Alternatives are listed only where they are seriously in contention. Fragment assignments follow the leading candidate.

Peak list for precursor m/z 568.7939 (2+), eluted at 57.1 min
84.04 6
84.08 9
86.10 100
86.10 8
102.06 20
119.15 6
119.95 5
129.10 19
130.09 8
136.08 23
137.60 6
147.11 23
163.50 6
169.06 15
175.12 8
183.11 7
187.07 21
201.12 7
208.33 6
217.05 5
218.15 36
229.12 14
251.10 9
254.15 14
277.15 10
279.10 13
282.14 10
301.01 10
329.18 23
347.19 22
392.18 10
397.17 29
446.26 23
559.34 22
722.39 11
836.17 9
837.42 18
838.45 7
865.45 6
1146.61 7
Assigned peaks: y(1) 147.11 | y(2) 218.15 | y(3) 347.19 | y(4) 446.26 | y(5) 559.34 | y(6) 722.39 | y(7) 837.42 | b(2) 187.07 | y(1)-H2O 129.10 | y(1)-NH3 130.09 | y(2)-NH3 201.12 | y(3)-H2O 329.18 | b(2)-H2O 169.06 | b(3)-H2O 282.14 | b(4)-H2O 397.17 | a(1) 102.06 | LD internal 229.12 | DY-CO internal 251.10 | YL internal 277.15 | DY internal 279.10 | LDY internal 392.18 | imm(E-H2O) 84.04 | imm(K-NH3) 84.08 | imm(L/I) 86.10 | imm(Y) 136.08
Proposed peptides:
- EGLDYLVEAK | 0.99
Modifications: none
Chemical formula: C51H81N11O18
Bond coverage: 8 of 9
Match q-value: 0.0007
Organism: Nitrospira moscoviensis
Precursor neutral mass: 1135.573 Da
Residues whose order the peaks leave open: E1-G2

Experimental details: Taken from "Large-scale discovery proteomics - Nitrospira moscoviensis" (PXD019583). The sample originates from Nitrospira moscoviensis. Sample details: run type: fraction series; strain: M-1; genome: NZ_CP011801.1; material: cells; medium: NOB mineral salts medium with nitrite; setting: membrane bioreactor, steady state; extract: soluble protein fraction, high pH reversed-phase fractionated; fraction: high pH fraction 2. Protein digestion was performed with trypsin. Data were collected on Q Exactive.